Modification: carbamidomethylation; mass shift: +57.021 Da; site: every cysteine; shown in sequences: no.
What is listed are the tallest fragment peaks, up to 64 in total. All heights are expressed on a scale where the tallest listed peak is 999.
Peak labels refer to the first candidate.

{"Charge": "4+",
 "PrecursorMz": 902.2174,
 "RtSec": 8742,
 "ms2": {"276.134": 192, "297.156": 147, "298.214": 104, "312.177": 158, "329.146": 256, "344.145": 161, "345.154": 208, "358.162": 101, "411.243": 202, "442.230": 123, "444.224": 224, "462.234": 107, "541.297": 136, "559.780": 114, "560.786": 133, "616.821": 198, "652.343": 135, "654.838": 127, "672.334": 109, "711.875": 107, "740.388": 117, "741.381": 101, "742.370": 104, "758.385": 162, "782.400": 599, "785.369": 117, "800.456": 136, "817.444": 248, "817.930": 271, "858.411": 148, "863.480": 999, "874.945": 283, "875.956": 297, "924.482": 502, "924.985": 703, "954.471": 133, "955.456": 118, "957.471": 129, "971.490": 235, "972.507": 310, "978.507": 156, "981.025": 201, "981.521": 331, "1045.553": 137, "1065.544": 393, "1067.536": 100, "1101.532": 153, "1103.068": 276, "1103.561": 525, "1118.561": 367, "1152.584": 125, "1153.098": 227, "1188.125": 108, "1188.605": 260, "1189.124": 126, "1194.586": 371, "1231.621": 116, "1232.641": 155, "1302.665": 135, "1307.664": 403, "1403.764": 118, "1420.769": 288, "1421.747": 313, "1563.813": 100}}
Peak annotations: 312.177 = y2; 411.243 = y3; 863.480 = y7; 978.507 = y8; 1065.544 = y9; 1194.586 = y10; 1307.664 = y11; 1420.769 = y12; 817.444 = y15++; 874.945 = y16++; 924.482 = y17++; 981.025 = y18++; 1045.553 = y19++; 1103.068 = y20++; 1152.584 = y21++; 1188.125 = y22++; 1103.561 = y30+++; 298.214 = b3; 541.297 = b5; 672.334 = b6; 858.411 = b8; 971.490 = b9; 1118.561 = b10; 1231.621 = b11; 1302.665 = b12; 972.507 = y18-NH3++; 954.471 = b9-NH3; 1101.532 = b10-NH3; 329.146 = int. VDGG; 344.145 = int. VDE; 358.162 = int. DEI; 924.985 = y17++ 13C; 981.521 = y18++ 13C
Match: ALLENMEGLFLAVDEIVDGGVILESDPQQVVHR, very high
Modified residues: none | Share of listed intensity explained: 62% | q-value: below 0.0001 | Measured neutral mass: 3604.840 Da

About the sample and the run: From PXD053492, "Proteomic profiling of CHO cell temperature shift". The sample material stems from Cricetulus griseus. The sample: strain: CHO-K1 (monoclonal antibody producing); material: cells; medium: SFM-II; treatment: temperature shift to 31 °C. Proteins were subjected to digestion with trypsin. The mass spectrometer used was Orbitrap Eclipse, with HCD as the fragmentation method.